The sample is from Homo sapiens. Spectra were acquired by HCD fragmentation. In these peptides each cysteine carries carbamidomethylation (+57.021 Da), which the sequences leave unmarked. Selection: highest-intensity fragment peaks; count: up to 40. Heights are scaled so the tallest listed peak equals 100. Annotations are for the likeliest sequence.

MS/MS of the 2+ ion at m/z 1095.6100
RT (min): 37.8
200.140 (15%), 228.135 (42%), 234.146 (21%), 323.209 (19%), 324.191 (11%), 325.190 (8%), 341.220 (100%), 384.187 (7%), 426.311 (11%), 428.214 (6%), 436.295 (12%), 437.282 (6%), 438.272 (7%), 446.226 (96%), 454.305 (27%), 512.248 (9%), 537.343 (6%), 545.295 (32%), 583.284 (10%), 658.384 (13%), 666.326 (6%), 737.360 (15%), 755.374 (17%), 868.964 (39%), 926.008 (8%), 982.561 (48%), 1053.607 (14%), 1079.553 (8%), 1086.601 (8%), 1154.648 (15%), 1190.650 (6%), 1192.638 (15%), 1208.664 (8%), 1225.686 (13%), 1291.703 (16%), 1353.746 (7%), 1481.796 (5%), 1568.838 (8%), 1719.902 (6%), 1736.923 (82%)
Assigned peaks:
| m/z | ion |
|---|---|
| 200.140 | a2 |
| 228.135 | b2 |
| 234.146 | y2 |
| 323.209 | b3-H2O |
| 324.191 | b3-NH3 |
| 325.190 | int. PQV |
| 341.220 | b3 |
| 384.187 | int. PASQ |
| 426.311 | a4 |
| 428.214 | y4-H2O |
| 436.295 | b4-H2O |
| 437.282 | b4-NH3 |
| 438.272 | int. PQVI |
| 446.226 | y4 |
| 454.305 | b4 |
| 512.248 | int. PASQQ |
| 537.343 | int. PQVIV |
| 545.295 | y5 |
| 583.284 | int. PASQQA |
| 658.384 | y6 |
| 868.964 | y17^2 |
| 982.561 | y9 |
| 1053.607 | y10 |
| 1086.601 | p-H2O^2 |
| 1154.648 | y11 |
| 1190.650 | b12-H2O |
| 1208.664 | b12 |
| 1225.686 | y12 |
| 1353.746 | y13 |
| 1481.796 | y14 |
| 1568.838 | y15 |
| 1719.902 | y17-NH3 |
| 1736.923 | y17 |
Rank 1: QVLIPASQQATAPQVIVPDSK
Estimated probability: 0.99
Other possibilities: none
Mods: none; Molecular formula: C97H164N26O31; Matched intensity: 89%; Precursor neutral mass: 2189.205 Da; Order taken from the database: Q1-V2, P5-A6, P13-V15, P18-D19, S20-K21